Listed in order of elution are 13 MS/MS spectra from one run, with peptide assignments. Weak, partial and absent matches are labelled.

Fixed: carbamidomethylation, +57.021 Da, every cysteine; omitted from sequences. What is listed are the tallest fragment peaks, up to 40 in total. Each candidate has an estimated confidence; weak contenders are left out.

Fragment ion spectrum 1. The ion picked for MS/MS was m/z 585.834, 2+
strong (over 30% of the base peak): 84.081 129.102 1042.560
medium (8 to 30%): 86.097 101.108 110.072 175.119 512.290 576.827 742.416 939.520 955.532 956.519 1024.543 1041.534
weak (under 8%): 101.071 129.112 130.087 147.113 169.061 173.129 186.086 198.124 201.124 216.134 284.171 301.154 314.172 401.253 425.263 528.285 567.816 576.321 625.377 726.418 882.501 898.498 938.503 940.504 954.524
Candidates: no reliable match
Measured neutral mass: 1169.653 Da

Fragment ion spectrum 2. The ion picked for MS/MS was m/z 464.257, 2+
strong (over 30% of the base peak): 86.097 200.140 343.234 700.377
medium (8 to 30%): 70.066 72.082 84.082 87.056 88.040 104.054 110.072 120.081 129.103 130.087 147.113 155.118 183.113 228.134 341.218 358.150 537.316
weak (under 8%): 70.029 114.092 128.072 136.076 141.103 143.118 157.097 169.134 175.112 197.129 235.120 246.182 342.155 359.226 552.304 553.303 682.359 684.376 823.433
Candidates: {"NIFGH[Oxidation]PVK": "50%", "NIFGHP[Oxidation]VK": "15%", "something else": "35%"}
The site of the modification is ambiguous.
Measured neutral mass: 926.499 Da
Fragment annotation, assuming the first:
70.066  Imm-P
72.082  Imm-V
84.082  Imm-K-NH3
86.097  Imm-L/I
87.056  a1
110.072  Imm-H
120.081  Imm-F
129.103  y1-H2O
130.087  y1-NH3
147.113  y1
169.134  PV-CO internal
197.129  PV internal
200.140  a2
228.134  b2
246.182  y2
343.234  y3
358.150  FGH[Oxidation] internal
700.377  y6

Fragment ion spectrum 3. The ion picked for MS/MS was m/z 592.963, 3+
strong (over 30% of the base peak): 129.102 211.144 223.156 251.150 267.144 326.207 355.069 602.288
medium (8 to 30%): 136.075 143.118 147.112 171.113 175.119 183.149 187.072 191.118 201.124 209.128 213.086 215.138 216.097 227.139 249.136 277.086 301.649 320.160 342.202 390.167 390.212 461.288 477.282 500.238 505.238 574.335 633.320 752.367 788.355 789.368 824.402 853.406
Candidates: {"M[Oxidation]EIVKQELGEPDASGR selected as M+2": "90%"}
Calculated mass: 1773.8567 Da
Matched intensity: 26%
Measured neutral mass: 1775.867 Da (M+2 peak)
Stretches of unproven order: M1-E2, V4-L8, G9-E10, A13-G15
Fragment annotation:
175.119  y1
213.086  b2-CH4SO
216.097  ASG internal
277.086  b2
301.649  y6++
342.202  EIV internal
390.167  b3
390.212  y4
505.238  y5
602.288  y6
788.355  y8

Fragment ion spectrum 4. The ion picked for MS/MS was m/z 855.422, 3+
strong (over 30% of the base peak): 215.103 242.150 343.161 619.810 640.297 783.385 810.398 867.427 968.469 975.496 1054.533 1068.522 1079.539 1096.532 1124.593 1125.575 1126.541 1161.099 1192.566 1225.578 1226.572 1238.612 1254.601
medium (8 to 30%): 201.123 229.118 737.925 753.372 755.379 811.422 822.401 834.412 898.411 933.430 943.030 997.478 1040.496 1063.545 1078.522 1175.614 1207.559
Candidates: {"GIAVGTHM[Oxidation]LNLDVEGATGGLDTNYK selected as M+2": "80%", "GIAVGTH[Oxidation]MLNLDVEGATGGLDTNYK selected as M+2": "5%", "something else": "15%"}
The site of the modification is ambiguous.
Measured neutral mass: 2563.244 Da (M+2 peak)
Fragment annotation, assuming the first:
242.150  b3
343.161  NLD internal
619.810  b12++
640.297  y5
753.372  y6
783.385  b8
810.398  y7
867.427  y8
968.469  y9
1078.522  y11-H2O
1096.532  y11
1207.559  y12-H2O
1225.578  y12
1226.572  y12 isotope
1238.612  b12

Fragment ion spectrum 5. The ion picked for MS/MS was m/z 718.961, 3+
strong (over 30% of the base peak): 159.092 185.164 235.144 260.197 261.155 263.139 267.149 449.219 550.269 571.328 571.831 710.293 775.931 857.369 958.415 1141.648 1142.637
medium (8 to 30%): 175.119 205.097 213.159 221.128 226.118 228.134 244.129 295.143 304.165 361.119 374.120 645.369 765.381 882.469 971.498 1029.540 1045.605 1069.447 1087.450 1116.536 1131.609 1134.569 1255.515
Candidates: {"YVMNDEEWETFCTGMNK selected as M+1": "98%"}
Calculated mass: 2152.8540 Da
Matched intensity: 47%
Measured neutral mass: 2153.861 Da (M+1 peak)
Stretches of unproven order: Y1-V2, M3-W8, G14-M15, N16-K17
Fragment annotation:
159.092  Imm-W
235.144  a2
244.129  y2-NH3
261.155  y2
263.139  b2
361.119  MND internal
374.120  DEE internal
449.219  y4
550.269  y5
710.293  y6
857.369  y7
958.415  y8
1069.447  y9-H2O
1087.450  y9
1255.515  y10-H2O

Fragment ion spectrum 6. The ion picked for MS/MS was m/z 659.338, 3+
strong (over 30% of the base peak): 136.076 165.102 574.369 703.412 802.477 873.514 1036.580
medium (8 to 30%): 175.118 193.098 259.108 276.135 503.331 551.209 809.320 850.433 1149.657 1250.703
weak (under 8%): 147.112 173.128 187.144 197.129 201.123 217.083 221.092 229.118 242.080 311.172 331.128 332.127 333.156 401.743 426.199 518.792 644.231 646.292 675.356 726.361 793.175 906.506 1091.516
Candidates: {"FQGYDNTLYAVEASLKR selected as M+1": "99%"}
Calculated mass: 1973.9847 Da
Matched intensity: 77%
Measured neutral mass: 1974.992 Da (M+1 peak)
Stretches of unproven order: F1-Q2, Y4-N6, S14-K16
Fragment annotation:
136.076  Imm-Y
173.128  SL-CO internal
175.118  y1
193.098  GY-CO internal
201.123  SL internal
221.092  GY internal
229.118  VE internal
259.108  b2-NH3
276.135  b2
333.156  b3
401.743  y7++
503.331  y4
518.792  y9++
574.369  y5
703.412  y6
802.477  y7
809.320  b7-NH3
850.433  y15++
873.514  y8
1036.580  y9
1149.657  y10
1250.703  y11

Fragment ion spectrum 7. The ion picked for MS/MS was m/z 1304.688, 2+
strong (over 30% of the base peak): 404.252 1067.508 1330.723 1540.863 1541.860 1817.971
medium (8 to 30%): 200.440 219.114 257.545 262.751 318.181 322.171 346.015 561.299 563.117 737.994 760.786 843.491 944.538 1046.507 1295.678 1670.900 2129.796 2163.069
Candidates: {"FAVKDTEFEPLSADLTGPTAIAVSK selected as M+1": "90%"}
Calculated mass: 2606.3479 Da
Matched intensity: 64%
Measured neutral mass: 2607.361 Da (M+1 peak)
Stretches of unproven order: F1-A2, K4-D5, T6-E9, P10-L11, S12-L15, G17-I21, A22-K25
Fragment annotation:
219.114  b2
318.181  b3
404.252  y4
561.299  b5
843.491  y9
944.538  y10
1067.508  b9
1295.678  prec-NH3++
1330.723  y14
1540.863  y16
1541.860  y16 isotope

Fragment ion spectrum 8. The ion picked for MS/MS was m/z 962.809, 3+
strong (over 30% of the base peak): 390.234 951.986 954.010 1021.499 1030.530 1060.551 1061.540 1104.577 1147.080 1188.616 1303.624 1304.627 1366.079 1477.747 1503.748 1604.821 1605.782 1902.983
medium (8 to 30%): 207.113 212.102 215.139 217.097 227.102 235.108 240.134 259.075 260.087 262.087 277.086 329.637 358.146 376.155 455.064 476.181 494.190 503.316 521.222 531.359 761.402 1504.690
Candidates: {"FSSGDVSFGVGQITSLDQGELEEIKDK selected as M+1": "90%"}
Calculated mass: 2884.3978 Da
Matched intensity: 53%
Measured neutral mass: 2885.405 Da (M+1 peak)
Stretches of unproven order: F1-S2, S3-D5, S7-V10, G11-I13, S15-L16, G19-L21, K25-K27
Fragment annotation:
207.113  a2
215.139  IT internal
217.097  b2-H2O
235.108  b2
260.087  SGD internal
390.234  y3
476.181  b5-H2O
494.190  b5
503.316  y4
761.402  y6
951.986  y17++
1021.499  y19-NH3++
1060.551  y9
1147.080  y21++
1188.616  y10
1303.624  y11
1304.627  y11 isotope
1503.748  y13
1604.821  y14
1902.983  y17

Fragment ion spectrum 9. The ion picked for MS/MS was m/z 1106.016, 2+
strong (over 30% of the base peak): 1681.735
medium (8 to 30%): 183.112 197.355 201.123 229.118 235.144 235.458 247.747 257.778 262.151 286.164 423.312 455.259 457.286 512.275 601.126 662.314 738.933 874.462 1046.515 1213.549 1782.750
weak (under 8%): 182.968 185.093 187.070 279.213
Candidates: {"VEVTTPEDYMGDVIGDIN[Deamidated]SR": "90%"}
Calculated mass: 2210.0049 Da
Matched intensity: 54%
Measured neutral mass: 2210.017 Da
Stretches of unproven order: V1-E2, V3-T5, P6-M10, G11-D12, V13-I14, G15-N18, S19-R20
Fragment annotation:
201.123  a2
229.118  b2
262.151  y2
512.275  b5-H2O
662.314  y6
874.462  y8
1046.515  y10
1681.735  y15

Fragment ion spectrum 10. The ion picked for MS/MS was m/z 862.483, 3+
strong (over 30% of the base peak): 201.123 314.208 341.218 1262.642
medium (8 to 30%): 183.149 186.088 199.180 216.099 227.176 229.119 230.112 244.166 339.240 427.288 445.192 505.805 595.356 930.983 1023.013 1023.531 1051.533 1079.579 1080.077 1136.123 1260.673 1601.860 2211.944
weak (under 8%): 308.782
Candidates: {"SLLLINAGMAPLKPYFTGQEVPPK selected as M+1": "90%"}
Calculated mass: 2583.4135 Da
Matched intensity: 66%
Measured neutral mass: 2584.427 Da (M+1 peak)
Stretches of unproven order: S1-L2, I5-K13, P14-V21, P23-K24
Fragment annotation:
186.088  NA internal
199.180  LL-CO internal
201.123  b2
227.176  LL internal
229.119  EV internal
244.166  y2
314.208  b3
339.240  PLK internal
341.218  y3
427.288  b4
1079.579  y20++
1080.077  y20++ isotope
1136.123  y21++
1262.642  y11

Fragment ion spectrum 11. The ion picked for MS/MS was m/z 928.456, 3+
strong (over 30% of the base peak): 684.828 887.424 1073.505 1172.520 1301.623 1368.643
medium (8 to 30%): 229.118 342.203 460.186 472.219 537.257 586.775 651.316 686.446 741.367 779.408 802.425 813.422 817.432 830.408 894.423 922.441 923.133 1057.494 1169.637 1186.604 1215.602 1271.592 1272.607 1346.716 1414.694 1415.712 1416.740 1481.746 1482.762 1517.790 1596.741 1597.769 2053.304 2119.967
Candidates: {"KGPGN[Deamidated]DFLGWIDLPVDYDKEEFAR selected as M+1": "90%"}
Calculated mass: 2781.3286 Da
Matched intensity: 75%
Measured neutral mass: 2782.346 Da (M+1 peak)
Stretches of unproven order: K1-L8, E20-R24
Fragment annotation:
229.118  ID internal
342.203  IDL internal
472.219  GWID internal
537.257  b10++
586.775  y9++
651.316  y5
684.828  y11++
741.367  y12++
779.408  y6
830.408  b8
887.424  b9
894.423  y7
922.441  prec-NH3+++
1057.494  y8
1073.505  b10
1172.520  y9
1186.604  b11
1271.592  y10
1301.623  b12
1368.643  y11
1414.694  b13
1481.746  y12
1482.762  y12 isotope
1596.741  y13

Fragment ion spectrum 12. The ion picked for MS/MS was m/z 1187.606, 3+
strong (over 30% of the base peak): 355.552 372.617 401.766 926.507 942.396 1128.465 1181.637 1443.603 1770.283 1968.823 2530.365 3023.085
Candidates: {"EDGKPSEILLVSPILIGQNISEVADGETM[Oxidation]GFER selected as M+1": "60%", "something else": "40%"}
Measured neutral mass: 3559.796 Da (M+1 peak)
Fragment annotation:
942.396  y8
1128.465  y10
1181.637  b11
1443.603  y13

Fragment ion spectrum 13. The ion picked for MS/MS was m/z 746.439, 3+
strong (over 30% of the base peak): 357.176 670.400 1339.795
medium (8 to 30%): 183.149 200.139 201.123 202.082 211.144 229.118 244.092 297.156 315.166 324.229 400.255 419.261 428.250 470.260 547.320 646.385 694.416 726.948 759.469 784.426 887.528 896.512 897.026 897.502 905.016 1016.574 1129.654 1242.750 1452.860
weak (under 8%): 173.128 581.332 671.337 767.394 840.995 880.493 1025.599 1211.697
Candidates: {"ISNIQDILPILEQIVQSGKK selected as M+1": "99%"}
Calculated mass: 2235.2838 Da
Matched intensity: 93%
Measured neutral mass: 2236.295 Da (M+1 peak)
Stretches of unproven order: I1-S2, S17-K20
Fragment annotation:
173.128  a2
183.149  LP-CO internal
201.123  b2
202.082  SN internal
211.144  LP internal
229.118  DI internal
244.092  QD internal
297.156  b3-H2O
315.166  b3
324.229  ILP internal
357.176  IQD internal
400.255  a4
419.261  y4
428.250  b4
470.260  IQDI internal
547.320  y5
581.332  PILEQ internal
646.385  y6
670.400  y12++
671.337  b6
694.416  PILEQI internal
726.948  y13++
759.469  y7
767.394  b7-NH3
784.426  b7
840.995  y15++
887.528  y8
896.512  y16-NH3++
897.502  b8
905.016  y16++
1016.574  y9
1129.654  y10
1242.750  y11
1339.795  y12
1452.860  y13

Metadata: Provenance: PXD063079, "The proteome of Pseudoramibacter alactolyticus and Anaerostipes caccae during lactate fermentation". Organisms in this study: Anaerostipes caccae and Pseudoramibacter alactolyticus. Proteomics of the chain-elongating bacteria Pseudoramibacter alactolyticus and Anaerostipes caccae grown on lactate with added acetate. For P. alactolyticus, the effect of leaving out acetate on the soluble proteome was also tested by comparing cultures grown on lactate with and without acetate. Sample details: material: cells; time: mid-exponential phase. Digestion: trypsin. Peptides were fragmented with HCD and the spectra were recorded on Q Exactive.